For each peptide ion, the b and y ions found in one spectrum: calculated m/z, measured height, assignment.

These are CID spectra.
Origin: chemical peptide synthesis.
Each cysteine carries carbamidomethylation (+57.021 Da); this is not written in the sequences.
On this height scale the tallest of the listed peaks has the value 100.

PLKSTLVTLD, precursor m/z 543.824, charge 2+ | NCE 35
211.144 [6] = b2;
247.129 [20] = y2;
339.239 [8] = b3;
348.177 [18] = y3;
370.239 [4] = b7(2+);
420.763 [29] = b8(2+);
426.271 [47] = b4;
438.755 [2] = y8(2+);
447.245 [14] = y4;
477.305 [68] = b9(2+);
495.298 [8] = y9(2+);
527.319 [11] = b5;
560.329 [3] = y5;
640.403 [24] = b6;
661.377 [2] = y6;
739.471 [100] = b7;
748.409 [4] = y7;
840.519 [54] = b8;
876.504 [23] = y8;
953.603 [2] = b9;
989.588 [3] = y9

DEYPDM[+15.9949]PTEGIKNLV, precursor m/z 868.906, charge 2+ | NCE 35
345.213 [1] = y3;
408.140 [5] = b3;
473.308 [15] = y4;
505.193 [1] = b4;
559.300 [3] = y10(2+);
586.392 [2] = y5;
620.220 [3] = b5;
643.414 [10] = y6;
665.340 [100] = y12(2+);
696.803 [2] = b12(2+);
746.871 [69] = y13(2+);
753.824 [11] = b13(2+);
767.255 [12] = b6;
772.456 [6] = y7;
810.367 [49] = b14(2+);
811.393 [32] = y14(2+);
965.356 [4] = b8;
970.557 [23] = y9;
1094.398 [7] = b9;
1117.592 [9] = y10;
1151.420 [1] = b10;
1232.619 [2] = y11;
1264.504 [17] = b11;
1329.672 [19] = y12;
1392.599 [4] = b12;
1492.735 [1] = y13;
1506.642 [1] = b13

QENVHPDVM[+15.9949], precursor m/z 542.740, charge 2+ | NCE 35
166.053 [19] = y1;
258.108 [6] = b2;
265.122 [16] = y2;
410.683 [9] = b7(2+);
414.189 [12] = y7(2+);
460.217 [12] = b8(2+);
471.220 [19] = b4;
477.201 [100] = y4;
478.711 [9] = y8(2+);
608.279 [25] = b5;
614.260 [44] = y5;
705.331 [3] = b6;
713.329 [9] = y6;
820.358 [9] = b7;
827.372 [22] = y7;
919.427 [19] = b8;
956.414 [3] = y8

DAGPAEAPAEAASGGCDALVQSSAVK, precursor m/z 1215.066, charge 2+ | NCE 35
404.250 [2] = y4;
491.282 [7] = y5;
541.225 [5] = b6;
612.262 [21] = b7;
619.341 [17] = y6;
709.315 [1] = b8;
718.409 [16] = y7;
780.352 [4] = b9;
831.493 [10] = y8;
902.531 [12] = y9;
909.395 [27] = b10;
944.957 [17] = y20(2+);
980.432 [14] = b11;
1009.478 [4] = y21(2+);
1017.557 [7] = y10;
1051.469 [20] = b12;
1093.523 [25] = y23(2+);
1122.034 [62] = y24(2+);
1138.501 [13] = b13;
1157.553 [8] = y25(2+);
1177.588 [10] = y11;
1195.523 [6] = b14;
1234.610 [14] = y12;
1252.544 [2] = b15;
1291.631 [36] = y13;
1378.663 [47] = y14;
1412.575 [4] = b16;
1449.700 [31] = y15;
1520.737 [32] = y16;
1527.602 [7] = b17;
1598.639 [6] = b18;
1649.780 [14] = y17;
1711.723 [12] = b19;
1720.817 [4] = y18;
1810.791 [18] = b20;
1817.870 [100] = y19;
1888.907 [23] = y20;
1938.850 [8] = b21

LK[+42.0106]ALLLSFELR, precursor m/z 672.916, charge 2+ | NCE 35
284.197 [29] = b2;
288.203 [6] = y2;
355.234 [38] = b3;
417.246 [9] = y3;
468.318 [22] = b4;
529.318 [3] = b9(2+);
564.314 [20] = y4;
581.402 [34] = b5;
616.374 [12] = y10(2+);
651.346 [64] = y5;
694.486 [26] = b6;
764.430 [70] = y6;
781.518 [8] = b7;
877.514 [52] = y7;
928.587 [3] = b8;
990.598 [43] = y8;
1057.629 [5] = b9;
1061.635 [100] = y9;
1170.713 [4] = b10

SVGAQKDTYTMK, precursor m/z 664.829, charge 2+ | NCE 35
244.129 [4] = b3;
278.153 [5] = y2;
315.166 [4] = b4;
379.201 [6] = y3;
443.225 [3] = b5;
507.750 [3] = y8(2+);
526.256 [8] = b10(2+);
542.264 [5] = y4;
543.268 [7] = y9(2+);
571.779 [100] = y10(2+);
591.777 [2] = b11(2+);
621.313 [8] = y11(2+);
643.312 [40] = y5;
686.347 [18] = b7;
758.339 [24] = y6;
787.394 [3] = b8;
886.434 [21] = y7;
950.458 [5] = b9;
1014.492 [13] = y8;
1051.505 [10] = b10;
1085.530 [2] = y9;
1142.551 [18] = y10;
1182.546 [11] = b11

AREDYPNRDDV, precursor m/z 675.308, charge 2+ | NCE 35
228.146 [2] = b2;
357.188 [2] = b3;
472.215 [74] = b4;
501.741 [8] = b8(2+);
504.241 [2] = y4;
559.255 [29] = b9(2+);
616.768 [100] = b10(2+);
618.284 [7] = y5;
635.278 [12] = b5;
639.789 [2] = y10(2+);
715.337 [11] = y6;
732.331 [1] = b6;
846.374 [2] = b7;
878.400 [62] = y7;
993.427 [3] = y8;
1122.470 [3] = y9

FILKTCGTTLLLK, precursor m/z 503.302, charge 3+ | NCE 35
261.160 [10] = b2;
486.365 [2] = y4;
568.313 [4] = b10(2+);
587.413 [1] = y5;
624.855 [100] = b11(2+);
681.397 [3] = b12(2+)

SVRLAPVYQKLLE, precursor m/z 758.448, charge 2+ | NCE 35
261.145 [2] = y2;
312.695 [2] = b6(2+);
343.209 [5] = b3;
374.229 [1] = y3;
397.226 [1] = y6(2+);
443.761 [1] = b8(2+);
446.761 [1] = y7(2+);
456.293 [5] = b4;
502.324 [7] = y4;
507.790 [4] = b9(2+);
527.330 [45] = b5;
530.805 [2] = y9(2+);
571.838 [9] = b10(2+);
587.348 [8] = y10(2+);
624.383 [3] = b6;
628.380 [80] = b11(2+);
630.382 [6] = y5;
665.398 [5] = y11(2+);
684.922 [100] = b12(2+);
714.932 [10] = y12(2+);
723.451 [47] = b7;
793.445 [9] = y6;
886.515 [47] = b8;
892.514 [3] = y7;
989.567 [15] = y8;
1014.573 [65] = b9;
1060.604 [2] = y9;
1142.668 [22] = b10;
1173.688 [2] = y10;
1255.752 [3] = b11

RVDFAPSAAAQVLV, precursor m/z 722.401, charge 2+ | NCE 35
231.170 [3] = y2;
256.177 [1] = b2;
330.239 [2] = y3;
458.297 [4] = y4;
493.756 [4] = b10(2+);
518.272 [5] = b4;
529.334 [4] = y5;
557.786 [29] = b11(2+);
589.309 [27] = b5;
600.372 [4] = y6;
607.320 [100] = b12(2+);
663.862 [86] = b13(2+);
671.409 [3] = y7;
686.362 [5] = b6;
758.441 [1] = y8;
773.394 [3] = b7;
844.431 [7] = b8;
855.493 [19] = y9;
915.468 [11] = b9;
926.531 [3] = y10;
986.505 [10] = b10;
1114.564 [12] = b11;
1188.626 [1] = y12;
1213.632 [15] = b12

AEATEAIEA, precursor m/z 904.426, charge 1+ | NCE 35
272.124 [1] = b3;
373.172 [3] = b4;
403.219 [2] = y4;
502.214 [7] = b5;
532.261 [2] = y5;
573.251 [24] = b6;
633.309 [4] = y6;
686.336 [100] = b7;
704.346 [4] = y7;
815.378 [93] = b8

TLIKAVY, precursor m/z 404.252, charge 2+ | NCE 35
182.081 [16] = y1;
215.139 [40] = b2;
313.715 [1] = b6(2+);
328.223 [3] = b3;
480.282 [9] = y4;
593.366 [100] = y5;
626.424 [26] = b6

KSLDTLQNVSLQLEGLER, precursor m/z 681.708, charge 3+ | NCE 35
304.162 [15] = y2;
329.218 [4] = b3;
358.701 [2] = y6(2+);
393.721 [1] = b7(2+);
417.246 [11] = y3;
422.730 [7] = y7(2+);
444.245 [4] = b4;
450.743 [10] = b8(2+);
474.267 [85] = y4;
479.272 [8] = y8(2+);
500.277 [39] = b9(2+);
522.788 [11] = y9(2+);
543.793 [14] = b10(2+);
545.293 [4] = b5;
572.322 [6] = y10(2+);
600.335 [13] = b11(2+);
603.310 [89] = y5;
629.344 [3] = y11(2+);
658.377 [13] = b6;
664.364 [35] = b12(2+);
693.373 [2] = y12(2+);
716.394 [60] = y6;
720.906 [90] = b13(2+);
749.915 [2] = y13(2+);
785.428 [100] = b14(2+);
786.436 [44] = b7;
800.439 [2] = y14(2+);
813.938 [16] = b15(2+);
844.452 [51] = y7;
870.481 [34] = b16(2+);
900.479 [13] = b8;
935.002 [23] = b17(2+);
957.536 [16] = y8;
999.547 [19] = b9;
1044.568 [43] = y9;
1086.579 [10] = b10;
1143.637 [2] = y10;
1199.663 [8] = b11;
1327.722 [2] = b12